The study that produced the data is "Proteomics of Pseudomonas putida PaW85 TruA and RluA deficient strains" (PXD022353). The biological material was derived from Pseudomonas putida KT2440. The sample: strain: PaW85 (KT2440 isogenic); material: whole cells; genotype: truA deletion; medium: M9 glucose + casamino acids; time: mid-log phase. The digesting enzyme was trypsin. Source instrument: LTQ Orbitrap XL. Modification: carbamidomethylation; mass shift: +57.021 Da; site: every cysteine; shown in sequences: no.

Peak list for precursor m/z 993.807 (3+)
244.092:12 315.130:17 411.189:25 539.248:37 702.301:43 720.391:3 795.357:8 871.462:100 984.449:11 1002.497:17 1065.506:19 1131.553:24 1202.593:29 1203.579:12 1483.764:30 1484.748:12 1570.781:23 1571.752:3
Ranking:
- (-17.03)-QLADQYPNAYYVSPAIAEMPAQSDVVR (confidence 0.90)
Modifications: cyclisation to pyroglutamate on the N-terminus
Calculated mass: 2978.4120 Da
Backbone bonds with an ion: 10 of 26
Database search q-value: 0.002
From protein: aldehyde dehydrogenase (NAD(+)) (amaB, Q88CC3)
Protein positions: 356-382
Measured neutral mass: 2978.399 Da
Residues whose order the peaks leave open: Q1-D4, P7-A9, Y10-V12, P14-I16, P20-R27
Matched peaks:
871.462 y8
1002.497 y9
1131.553 y10
1202.593 y11
1483.764 y14
1570.781 y15
411.189 b4
539.248 b5
702.301 b6
984.449 b9
244.092 int(DQ)
315.130 int(ADQ)